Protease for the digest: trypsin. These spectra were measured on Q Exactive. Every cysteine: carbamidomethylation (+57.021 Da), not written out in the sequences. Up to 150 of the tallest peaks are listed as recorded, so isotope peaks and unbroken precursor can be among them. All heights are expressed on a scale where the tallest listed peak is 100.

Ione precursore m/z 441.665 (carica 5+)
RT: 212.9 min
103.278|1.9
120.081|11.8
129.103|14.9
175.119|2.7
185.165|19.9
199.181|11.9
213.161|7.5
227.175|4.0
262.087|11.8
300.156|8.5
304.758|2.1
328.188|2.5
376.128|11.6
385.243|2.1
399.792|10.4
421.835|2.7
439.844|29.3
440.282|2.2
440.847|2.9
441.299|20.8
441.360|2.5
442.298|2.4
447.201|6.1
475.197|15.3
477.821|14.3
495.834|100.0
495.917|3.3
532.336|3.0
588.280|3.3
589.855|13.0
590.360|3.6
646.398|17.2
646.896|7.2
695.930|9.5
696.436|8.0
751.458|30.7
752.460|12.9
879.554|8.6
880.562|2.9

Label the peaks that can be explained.
175.119	y1 +R
751.458	y6
879.554	y7 +K
532.336	y9²⁺ +AI
589.855	y10²⁺ +D
646.398	y11²⁺ +L
695.930	y12²⁺ +V
262.087	b2 +TC
376.128	b3 +N
475.197	b4 +V
588.280	b5 +I
447.201	a4
300.156	internal LDA
328.188	internal VLD
590.360	y10²⁺ M+1
646.896	y11²⁺ M+1
696.436	y12²⁺ M+1
752.460	y6 M+1
880.562	y7 M+1

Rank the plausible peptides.
1. TCNVILIVLDAIKPITHKR	very high, 99%

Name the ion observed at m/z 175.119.
Ion: y1. m/z: 175.119. Corresponds to the last residue (R), charge 1+.